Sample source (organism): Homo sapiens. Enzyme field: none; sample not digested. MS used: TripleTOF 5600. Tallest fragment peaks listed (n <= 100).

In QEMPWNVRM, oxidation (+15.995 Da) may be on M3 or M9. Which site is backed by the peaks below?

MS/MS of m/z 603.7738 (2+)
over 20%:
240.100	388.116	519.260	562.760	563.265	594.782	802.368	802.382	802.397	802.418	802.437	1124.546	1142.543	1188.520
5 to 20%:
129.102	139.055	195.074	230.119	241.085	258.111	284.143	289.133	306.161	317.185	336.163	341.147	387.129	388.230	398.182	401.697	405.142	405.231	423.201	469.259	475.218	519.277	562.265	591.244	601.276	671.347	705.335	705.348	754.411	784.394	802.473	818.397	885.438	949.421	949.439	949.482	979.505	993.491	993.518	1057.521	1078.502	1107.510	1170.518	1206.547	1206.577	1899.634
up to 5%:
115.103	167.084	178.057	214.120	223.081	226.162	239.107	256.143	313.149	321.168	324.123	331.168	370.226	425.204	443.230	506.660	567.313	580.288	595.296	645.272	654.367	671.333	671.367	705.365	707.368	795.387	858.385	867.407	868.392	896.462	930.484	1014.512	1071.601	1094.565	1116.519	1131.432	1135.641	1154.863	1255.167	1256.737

y2 at 306.161, y4 at 519.277 and y6 at 802.397 can be matched with the modification on M3, but not with it on M9. The peptide is QEM(+15.99)PWNVRM; the site is M3.

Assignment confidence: 99%
Interpreted peaks:
306.16: y2
405.23: y3
519.28: y4
705.35: y5
802.40: y6
949.44: y7
475.22: y7(2+)
1078.50: y8
258.11: b2
405.14: b3
289.13: y2-NH3
885.44: y7-CH4SO
240.10: b2-H2O
241.09: b2-NH3
341.15: b3-CH4SO
387.13: b3-H2O
388.12: b3-NH3
993.49: b8-CH4SO
1206.55: precursor
398.18: int(PWN)